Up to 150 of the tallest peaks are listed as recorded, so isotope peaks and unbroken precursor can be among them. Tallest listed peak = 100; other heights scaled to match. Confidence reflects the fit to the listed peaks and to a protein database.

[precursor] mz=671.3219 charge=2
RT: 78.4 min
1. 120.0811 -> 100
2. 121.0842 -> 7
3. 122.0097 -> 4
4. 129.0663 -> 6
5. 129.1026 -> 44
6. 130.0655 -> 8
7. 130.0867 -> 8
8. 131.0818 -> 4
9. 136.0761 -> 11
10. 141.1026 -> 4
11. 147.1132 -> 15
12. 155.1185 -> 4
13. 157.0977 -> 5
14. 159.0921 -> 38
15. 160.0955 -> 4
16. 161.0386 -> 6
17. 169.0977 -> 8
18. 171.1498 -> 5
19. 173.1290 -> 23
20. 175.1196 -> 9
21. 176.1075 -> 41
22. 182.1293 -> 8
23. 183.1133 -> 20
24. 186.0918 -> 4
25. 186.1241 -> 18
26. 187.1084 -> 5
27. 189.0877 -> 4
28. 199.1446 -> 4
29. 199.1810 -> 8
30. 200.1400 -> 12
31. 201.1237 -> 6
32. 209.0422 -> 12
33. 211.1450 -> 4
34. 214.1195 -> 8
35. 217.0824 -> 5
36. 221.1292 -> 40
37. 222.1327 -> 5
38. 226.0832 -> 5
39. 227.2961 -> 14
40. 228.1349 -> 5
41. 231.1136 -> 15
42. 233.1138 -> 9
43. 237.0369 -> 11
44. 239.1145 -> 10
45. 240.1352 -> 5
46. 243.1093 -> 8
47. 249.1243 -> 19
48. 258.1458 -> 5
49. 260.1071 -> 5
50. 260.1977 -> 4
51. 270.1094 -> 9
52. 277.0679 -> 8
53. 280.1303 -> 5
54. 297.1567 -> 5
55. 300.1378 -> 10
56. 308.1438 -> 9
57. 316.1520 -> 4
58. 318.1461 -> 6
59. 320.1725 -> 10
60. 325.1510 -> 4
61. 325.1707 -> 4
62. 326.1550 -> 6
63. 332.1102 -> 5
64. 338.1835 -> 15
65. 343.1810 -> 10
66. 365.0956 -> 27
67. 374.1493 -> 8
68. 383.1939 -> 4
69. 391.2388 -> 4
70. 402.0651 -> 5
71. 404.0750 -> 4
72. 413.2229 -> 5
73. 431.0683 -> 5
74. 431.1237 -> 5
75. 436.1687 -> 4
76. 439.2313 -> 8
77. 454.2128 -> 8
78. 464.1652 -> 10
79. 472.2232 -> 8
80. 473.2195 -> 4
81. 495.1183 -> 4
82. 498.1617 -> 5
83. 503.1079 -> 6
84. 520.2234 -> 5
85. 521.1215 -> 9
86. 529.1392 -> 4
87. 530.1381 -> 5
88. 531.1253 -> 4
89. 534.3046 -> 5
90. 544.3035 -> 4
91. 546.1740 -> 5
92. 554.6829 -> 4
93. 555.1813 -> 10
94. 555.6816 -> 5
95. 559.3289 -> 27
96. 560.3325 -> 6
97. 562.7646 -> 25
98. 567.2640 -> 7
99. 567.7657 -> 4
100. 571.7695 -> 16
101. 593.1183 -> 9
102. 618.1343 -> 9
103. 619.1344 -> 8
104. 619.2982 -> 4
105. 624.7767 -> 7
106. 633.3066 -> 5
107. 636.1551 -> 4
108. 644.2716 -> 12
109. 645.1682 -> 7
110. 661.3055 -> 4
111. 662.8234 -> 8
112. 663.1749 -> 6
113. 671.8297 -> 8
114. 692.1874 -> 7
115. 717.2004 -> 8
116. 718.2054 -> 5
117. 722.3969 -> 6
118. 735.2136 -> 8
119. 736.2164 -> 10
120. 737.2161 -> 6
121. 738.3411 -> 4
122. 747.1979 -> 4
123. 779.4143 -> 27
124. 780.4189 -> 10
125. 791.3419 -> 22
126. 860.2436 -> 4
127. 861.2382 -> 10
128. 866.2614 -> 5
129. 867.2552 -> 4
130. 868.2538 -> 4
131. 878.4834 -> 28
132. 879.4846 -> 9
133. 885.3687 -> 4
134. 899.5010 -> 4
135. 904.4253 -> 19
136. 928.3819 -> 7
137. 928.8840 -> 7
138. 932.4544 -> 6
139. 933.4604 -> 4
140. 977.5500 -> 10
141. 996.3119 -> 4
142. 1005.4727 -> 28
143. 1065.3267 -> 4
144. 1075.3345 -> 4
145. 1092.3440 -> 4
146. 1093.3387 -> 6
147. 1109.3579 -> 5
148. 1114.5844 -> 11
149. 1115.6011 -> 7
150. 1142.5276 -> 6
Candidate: SC(mmts)QVVGYPAMIK (99%)
Mods: methylthio (MMTS) blocking on C2
Formula: C58H96N14O16S3
Precursor error: +0.1 ppm
Explained intensity: 20%
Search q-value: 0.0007
Peptide ends: one end was not made by the enzyme
Order not shown by the fragments: S1-C2, P8-A9
Ions assigned:
129.1026: y1-H2O
878.4834: y8
779.4143: y7
559.3289: y5
365.0956: b3
147.1132: y1
209.0422: a2
237.0369: b2
136.0761: imm(Y)
464.1652: b4
780.4189: y7 M+1
977.5500: y9
879.4846: y8 M+1
130.0867: y1-NH3
722.3969: y6
560.3325: y5 M+1
619.2982: y11-NH3++
260.1977: y2
391.2388: y3
436.1687: a4

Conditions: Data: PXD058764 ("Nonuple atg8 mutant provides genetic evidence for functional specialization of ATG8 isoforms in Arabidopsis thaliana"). Species of origin: Arabidopsis thaliana. Sample details: strain: Col-0; material: seedlings, 7-day-old; extract: streptavidin pull-down of biotinylated proteins, on-bead trypsin digest. Digest: trypsin. These are HCD spectra acquired on Orbitrap Exploris 480.